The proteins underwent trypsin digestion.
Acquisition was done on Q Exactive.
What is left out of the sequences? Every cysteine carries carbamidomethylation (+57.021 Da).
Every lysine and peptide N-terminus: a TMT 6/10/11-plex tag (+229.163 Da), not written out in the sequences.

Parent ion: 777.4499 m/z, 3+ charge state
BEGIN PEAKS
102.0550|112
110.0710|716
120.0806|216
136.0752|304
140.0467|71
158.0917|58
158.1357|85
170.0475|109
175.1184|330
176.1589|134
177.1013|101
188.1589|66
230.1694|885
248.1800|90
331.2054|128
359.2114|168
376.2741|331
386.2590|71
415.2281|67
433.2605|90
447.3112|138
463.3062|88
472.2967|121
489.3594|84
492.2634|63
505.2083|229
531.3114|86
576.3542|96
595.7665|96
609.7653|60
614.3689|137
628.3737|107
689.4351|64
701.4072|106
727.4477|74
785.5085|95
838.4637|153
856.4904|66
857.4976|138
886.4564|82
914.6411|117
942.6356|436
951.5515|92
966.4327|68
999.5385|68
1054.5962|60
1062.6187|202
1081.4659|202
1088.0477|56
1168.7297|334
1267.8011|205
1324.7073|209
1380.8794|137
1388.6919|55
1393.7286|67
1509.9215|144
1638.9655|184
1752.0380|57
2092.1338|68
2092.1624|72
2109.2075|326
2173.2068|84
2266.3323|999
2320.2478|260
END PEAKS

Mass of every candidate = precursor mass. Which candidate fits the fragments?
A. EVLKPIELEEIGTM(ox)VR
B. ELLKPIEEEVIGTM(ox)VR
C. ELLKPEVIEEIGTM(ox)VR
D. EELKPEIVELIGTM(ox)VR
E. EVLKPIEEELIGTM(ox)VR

C = ELLKPEVIEEIGTM(ox)VR. Matched b and y ions: 7 for A, 7 for B, 11 for C, 4 for D and 5 for E.

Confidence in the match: 99%
Fragment annotation:
- 175.12: y1
- 1388.69: y12
- 359.21: b1
- 472.30: b2
- 942.64: b4
- 1168.73: b6
- 1267.80: b7
- 1380.88: b8
- 1509.92: b9
- 1638.97: b10
- 1752.04: b11
- 158.09: y1-NH3
- 628.37: y6-CH4SO
- 886.46: y8-CH4SO
- 999.54: y9-CH4SO
- 1324.71: y12-CH4SO
- 463.31: b4-NH3++
- 576.35: b6-NH3++
- 914.64: a4
- 102.06: imm(E)
- 230.17: cleaved tag